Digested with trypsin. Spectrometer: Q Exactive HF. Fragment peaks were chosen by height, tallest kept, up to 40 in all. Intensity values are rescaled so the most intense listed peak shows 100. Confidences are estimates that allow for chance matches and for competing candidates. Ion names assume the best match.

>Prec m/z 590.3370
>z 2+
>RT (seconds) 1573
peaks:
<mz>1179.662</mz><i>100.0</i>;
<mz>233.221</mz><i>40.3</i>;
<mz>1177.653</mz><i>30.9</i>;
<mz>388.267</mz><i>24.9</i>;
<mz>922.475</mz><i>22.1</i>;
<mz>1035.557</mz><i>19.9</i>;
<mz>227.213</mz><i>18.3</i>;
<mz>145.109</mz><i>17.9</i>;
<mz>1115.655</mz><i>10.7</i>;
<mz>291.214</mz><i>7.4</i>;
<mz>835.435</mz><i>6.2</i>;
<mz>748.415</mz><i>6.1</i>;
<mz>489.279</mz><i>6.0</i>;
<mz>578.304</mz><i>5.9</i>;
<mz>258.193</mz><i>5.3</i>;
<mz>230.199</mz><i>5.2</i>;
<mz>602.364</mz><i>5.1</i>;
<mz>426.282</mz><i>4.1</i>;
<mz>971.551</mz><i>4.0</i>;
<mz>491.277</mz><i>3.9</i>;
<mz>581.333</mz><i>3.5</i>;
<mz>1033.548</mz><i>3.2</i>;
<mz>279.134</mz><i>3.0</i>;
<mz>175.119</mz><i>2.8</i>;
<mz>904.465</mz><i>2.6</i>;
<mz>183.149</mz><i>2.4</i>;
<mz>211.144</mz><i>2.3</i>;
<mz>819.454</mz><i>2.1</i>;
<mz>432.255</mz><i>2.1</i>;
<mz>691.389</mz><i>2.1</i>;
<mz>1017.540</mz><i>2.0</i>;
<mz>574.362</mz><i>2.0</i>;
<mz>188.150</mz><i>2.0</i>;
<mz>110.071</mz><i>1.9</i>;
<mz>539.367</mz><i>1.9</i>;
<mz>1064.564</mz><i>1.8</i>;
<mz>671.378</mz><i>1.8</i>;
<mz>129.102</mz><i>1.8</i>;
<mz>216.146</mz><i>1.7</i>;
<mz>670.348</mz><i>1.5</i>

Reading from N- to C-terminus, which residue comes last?
The residue is lysine (K).

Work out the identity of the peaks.
mz,ion
291.214,y1 +K[iTRAQ4plex]
388.267,y2 +P
491.277,y3 +C
578.304,y4 +S
691.389,y5 +L
748.415,y6 +G
835.435,y7 +S
922.475,y8 +S
258.193,b1 +[iTRAQ4plex]-I
432.255,b3 +SS
489.279,b4 +G
602.364,b5 +L
904.465,y8-18
671.378,b6-18
230.199,a1
574.362,a5
581.333,parent-18^2+
1179.662,parent
145.109,whole tag

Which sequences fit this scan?
1. [iTRAQ4plex]-ISSGLSCPK[iTRAQ4plex] (99%)

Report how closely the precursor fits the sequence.
Error +1.8 ppm vs. calculated m/z 590.3359.

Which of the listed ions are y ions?
y1, y2, y3, y4, y5, y6, y7 and y8.

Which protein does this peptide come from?
Alpha-1-purothionin (THI1.1, P01544, Triticum aestivum), residues 49 to 57 (not unique: other genes encoding it, 2).

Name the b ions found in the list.
b1, b3, b4 and b5.